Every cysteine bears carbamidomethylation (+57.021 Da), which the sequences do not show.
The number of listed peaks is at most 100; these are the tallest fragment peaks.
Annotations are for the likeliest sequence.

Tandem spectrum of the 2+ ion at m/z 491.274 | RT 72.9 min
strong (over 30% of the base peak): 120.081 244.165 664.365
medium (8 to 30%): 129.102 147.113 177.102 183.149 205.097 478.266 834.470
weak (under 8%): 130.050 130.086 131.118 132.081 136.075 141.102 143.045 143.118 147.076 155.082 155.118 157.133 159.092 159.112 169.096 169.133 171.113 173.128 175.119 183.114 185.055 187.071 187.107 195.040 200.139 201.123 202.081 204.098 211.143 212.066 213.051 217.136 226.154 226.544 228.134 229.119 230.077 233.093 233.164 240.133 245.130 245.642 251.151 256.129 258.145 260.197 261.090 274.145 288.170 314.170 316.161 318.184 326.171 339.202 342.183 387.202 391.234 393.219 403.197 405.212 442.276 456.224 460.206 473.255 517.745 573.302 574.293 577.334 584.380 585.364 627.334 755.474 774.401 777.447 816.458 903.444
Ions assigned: 120.081 [immonium F]; 244.165 [y2]; 664.365 [y6]; 834.470 [y8]; 205.097 [b2]; 129.102 [y1-H2O]; 177.102 [a2]; 147.113 [y1]; 478.266 [y4]; 391.234 [y3]; 777.447 [y7]; 577.334 [y5]; 226.154 [y2-H2O]; 143.118 [GI-CO internal]; 201.123 [IS internal]; 187.107 [SV internal]; 130.086 [y1-NH3]; 258.145 [GIS internal]; 159.112 [SV-CO internal]; 387.202 [b4-H2O]; 183.114 [IS-H2O internal]; 171.113 [GI internal]; 318.184 [b3]; 240.133 [GIS-H2O internal]; 173.128 [IS-CO internal]; 816.458 [y8-H2O]; 245.130 [FP internal]; 405.212 [b4]; 169.096 [SV-H2O internal]; 573.302 [b6-H2O]
Top hit: FGISVSFPK
Assignment confidence: near certain, 99%
PTMs: none
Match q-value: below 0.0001
Source protein: Hydrogenase, Fe-only (Ferpe_0291, H9UA89)
Protein's organism: Fervidobacterium pennivorans
Specificity: one end was not made by the enzyme
Order not fixed by the main ion series: none

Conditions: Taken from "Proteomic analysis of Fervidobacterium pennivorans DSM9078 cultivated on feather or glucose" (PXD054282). The specimen is from Fervidobacterium pennivorans DSM 9078. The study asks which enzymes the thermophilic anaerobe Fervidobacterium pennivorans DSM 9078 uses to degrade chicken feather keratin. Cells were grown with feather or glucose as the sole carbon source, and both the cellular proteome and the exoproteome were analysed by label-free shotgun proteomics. The sample: strain: DSM 9078; genome: CP003260. The peptides come from proteins digested with trypsin. The mass spectrometer was Orbitrap Exploris 480.